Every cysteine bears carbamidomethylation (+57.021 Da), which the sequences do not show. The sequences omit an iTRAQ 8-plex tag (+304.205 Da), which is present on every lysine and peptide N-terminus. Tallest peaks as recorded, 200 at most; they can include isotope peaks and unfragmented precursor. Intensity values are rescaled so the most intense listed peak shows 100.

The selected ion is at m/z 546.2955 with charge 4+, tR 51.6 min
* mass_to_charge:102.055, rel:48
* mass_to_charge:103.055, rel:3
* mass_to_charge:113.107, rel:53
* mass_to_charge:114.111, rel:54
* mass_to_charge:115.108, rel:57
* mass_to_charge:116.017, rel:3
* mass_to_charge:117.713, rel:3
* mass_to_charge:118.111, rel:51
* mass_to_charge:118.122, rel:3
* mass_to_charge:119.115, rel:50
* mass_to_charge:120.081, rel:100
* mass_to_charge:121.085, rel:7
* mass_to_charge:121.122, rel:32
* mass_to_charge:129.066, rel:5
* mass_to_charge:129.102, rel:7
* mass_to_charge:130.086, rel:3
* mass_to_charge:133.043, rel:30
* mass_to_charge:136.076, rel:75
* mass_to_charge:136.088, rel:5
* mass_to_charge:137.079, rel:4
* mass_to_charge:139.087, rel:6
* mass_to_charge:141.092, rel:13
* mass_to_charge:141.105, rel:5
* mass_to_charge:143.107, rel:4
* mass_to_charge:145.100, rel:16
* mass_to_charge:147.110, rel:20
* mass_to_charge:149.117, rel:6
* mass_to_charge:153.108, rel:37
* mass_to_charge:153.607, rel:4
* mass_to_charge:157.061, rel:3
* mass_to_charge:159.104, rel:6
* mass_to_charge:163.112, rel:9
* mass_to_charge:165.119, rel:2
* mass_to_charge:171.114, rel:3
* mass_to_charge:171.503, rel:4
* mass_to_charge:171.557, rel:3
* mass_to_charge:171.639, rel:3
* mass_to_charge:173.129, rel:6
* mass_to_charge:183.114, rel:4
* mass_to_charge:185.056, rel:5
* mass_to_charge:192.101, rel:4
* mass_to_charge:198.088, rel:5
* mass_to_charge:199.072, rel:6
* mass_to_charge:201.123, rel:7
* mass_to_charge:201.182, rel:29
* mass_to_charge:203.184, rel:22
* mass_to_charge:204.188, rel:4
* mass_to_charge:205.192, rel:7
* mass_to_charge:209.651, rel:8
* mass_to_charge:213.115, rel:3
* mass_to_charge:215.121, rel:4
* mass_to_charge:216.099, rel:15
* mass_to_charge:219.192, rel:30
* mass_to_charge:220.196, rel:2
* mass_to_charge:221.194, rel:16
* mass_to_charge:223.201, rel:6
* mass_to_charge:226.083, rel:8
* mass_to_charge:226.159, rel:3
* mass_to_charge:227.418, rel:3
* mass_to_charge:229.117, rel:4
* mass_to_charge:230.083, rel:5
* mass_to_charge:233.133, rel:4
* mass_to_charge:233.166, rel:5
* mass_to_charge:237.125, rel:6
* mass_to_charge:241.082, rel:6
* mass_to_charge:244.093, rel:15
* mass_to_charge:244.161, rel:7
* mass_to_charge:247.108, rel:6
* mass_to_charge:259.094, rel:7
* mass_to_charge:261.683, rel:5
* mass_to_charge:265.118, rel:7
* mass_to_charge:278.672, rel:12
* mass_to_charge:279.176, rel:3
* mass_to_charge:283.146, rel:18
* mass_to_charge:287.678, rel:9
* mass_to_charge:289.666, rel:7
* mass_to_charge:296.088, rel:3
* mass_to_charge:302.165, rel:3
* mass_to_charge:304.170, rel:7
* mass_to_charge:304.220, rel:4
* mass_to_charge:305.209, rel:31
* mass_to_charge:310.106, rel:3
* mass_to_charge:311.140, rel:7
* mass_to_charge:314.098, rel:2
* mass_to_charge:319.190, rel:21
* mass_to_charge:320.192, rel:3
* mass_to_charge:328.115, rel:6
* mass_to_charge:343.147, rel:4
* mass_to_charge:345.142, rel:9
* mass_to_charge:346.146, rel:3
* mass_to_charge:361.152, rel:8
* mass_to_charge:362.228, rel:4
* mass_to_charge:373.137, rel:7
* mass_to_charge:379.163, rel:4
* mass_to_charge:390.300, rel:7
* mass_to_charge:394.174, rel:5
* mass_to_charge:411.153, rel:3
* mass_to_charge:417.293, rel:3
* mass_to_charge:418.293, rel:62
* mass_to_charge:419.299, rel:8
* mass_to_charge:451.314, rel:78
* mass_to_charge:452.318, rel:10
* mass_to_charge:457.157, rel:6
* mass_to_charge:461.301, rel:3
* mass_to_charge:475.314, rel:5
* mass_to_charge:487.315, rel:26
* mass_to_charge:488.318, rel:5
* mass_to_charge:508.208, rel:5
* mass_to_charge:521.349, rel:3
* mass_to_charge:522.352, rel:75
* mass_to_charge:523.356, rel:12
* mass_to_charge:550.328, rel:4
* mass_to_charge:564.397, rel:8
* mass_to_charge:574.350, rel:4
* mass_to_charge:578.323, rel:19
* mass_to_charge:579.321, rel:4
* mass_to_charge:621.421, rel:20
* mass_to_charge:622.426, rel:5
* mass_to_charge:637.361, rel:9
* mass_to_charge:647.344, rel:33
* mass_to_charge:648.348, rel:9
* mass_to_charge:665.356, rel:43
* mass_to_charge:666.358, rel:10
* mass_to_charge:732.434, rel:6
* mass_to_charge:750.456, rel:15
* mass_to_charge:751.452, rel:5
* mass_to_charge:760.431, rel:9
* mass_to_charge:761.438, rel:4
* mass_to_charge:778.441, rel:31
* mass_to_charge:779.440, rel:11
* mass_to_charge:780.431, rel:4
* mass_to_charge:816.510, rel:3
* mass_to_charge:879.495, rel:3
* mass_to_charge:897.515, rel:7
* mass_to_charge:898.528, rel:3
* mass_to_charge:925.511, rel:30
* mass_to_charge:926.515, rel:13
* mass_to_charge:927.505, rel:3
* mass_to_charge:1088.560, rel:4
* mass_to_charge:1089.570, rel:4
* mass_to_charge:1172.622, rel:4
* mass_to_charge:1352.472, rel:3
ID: LCSLFYTNEEVAK
ID confidence: 0.99
Elemental formula: C84[13C]14H156N22[15N]2O29S
Theoretical neutral mass: 2181.1601 Da
From protein: Matrin-3 (MATR3, A0A8C2PFC6)
Location: 904-916
Assigned peaks:
  102.06 immonium E
  113.11 reporter ion
  114.11 reporter ion
  115.11 reporter ion
  118.11 reporter ion
  118.12 reporter ion
  119.12 reporter ion
  121.12 reporter ion
  133.04 immonium C(cam)
  136.08 immonium Y
  137.08 immonium Y M+1
  173.13 internal-SL-CO
  201.12 internal-SL
  216.10 internal-TN
  226.08 internal-NE-H2O
  226.16 y1(2+)
  229.12 internal-EV
  244.09 internal-NE
  247.11 internal-YT-H2O
  261.68 y2(2+)
  265.12 internal-YT
  305.21 whole tag
  311.14 internal-FY
  361.15 internal-CSL
  390.30 a1
  418.29 b1
  419.30 b1 M+1
  451.31 y1
  452.32 y1 M+1
  522.35 y2
  523.36 y2 M+1
  550.33 a2
  578.32 b2
  621.42 y3
  622.43 y3 M+1
  637.36 a3
  647.34 b3-H2O
  648.35 b3-H2O M+1
  665.36 b3
  666.36 b3 M+1
  750.46 y4
  751.45 y4 M+1
  760.43 b4-H2O
  761.44 b4-H2O M+1
  778.44 b4
  779.44 b4 M+1
  879.50 y5
  897.52 a5
  925.51 b5
  926.52 b5 M+1
  1088.56 b6
  1089.57 b6 M+1

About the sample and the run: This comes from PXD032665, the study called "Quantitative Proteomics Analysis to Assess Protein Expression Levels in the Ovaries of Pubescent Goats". Organism of origin: Capra hircus. Sample details: strain: Anhui white goat; material: ovary; itraq mix: prepubertal and pubertal ovaries. Proteolysis was carried out with trypsin. Note that the instrument was Q Exactive HF.